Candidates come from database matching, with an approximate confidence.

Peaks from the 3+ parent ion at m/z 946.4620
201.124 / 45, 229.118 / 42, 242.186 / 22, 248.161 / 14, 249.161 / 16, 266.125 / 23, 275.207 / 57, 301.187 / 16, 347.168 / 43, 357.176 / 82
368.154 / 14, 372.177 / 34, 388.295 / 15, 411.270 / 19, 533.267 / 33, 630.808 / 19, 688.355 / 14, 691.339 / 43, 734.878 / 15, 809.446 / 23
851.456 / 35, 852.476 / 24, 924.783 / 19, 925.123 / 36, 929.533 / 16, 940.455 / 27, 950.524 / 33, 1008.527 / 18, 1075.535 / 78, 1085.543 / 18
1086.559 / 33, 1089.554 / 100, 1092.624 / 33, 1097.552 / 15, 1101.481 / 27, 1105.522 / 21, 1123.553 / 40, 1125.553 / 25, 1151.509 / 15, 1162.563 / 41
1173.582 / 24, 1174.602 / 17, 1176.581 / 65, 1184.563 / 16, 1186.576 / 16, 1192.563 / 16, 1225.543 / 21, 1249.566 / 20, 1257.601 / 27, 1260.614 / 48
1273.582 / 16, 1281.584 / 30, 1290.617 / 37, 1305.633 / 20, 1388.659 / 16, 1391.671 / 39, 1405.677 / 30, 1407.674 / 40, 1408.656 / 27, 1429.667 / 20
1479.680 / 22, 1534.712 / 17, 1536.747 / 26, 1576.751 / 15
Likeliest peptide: unidentified

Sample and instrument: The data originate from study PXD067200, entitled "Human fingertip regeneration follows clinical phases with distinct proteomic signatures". Origin (species): Homo sapiens. Wound fluid proteins separated by gel; gel regions excised, reduced, alkylated, in-gel trypsin digested; retention time peptide standards spiked; nano-LC with trap column, 90 min gradient; Q Exactive HF data-dependent acquisition, label-free. Conditions of this sample: material: wound fluid; clinical group: fingertip amputation wound; treatment: silicone finger cap. The digesting enzyme was trypsin. Mass spectrometer used: Q Exactive HF.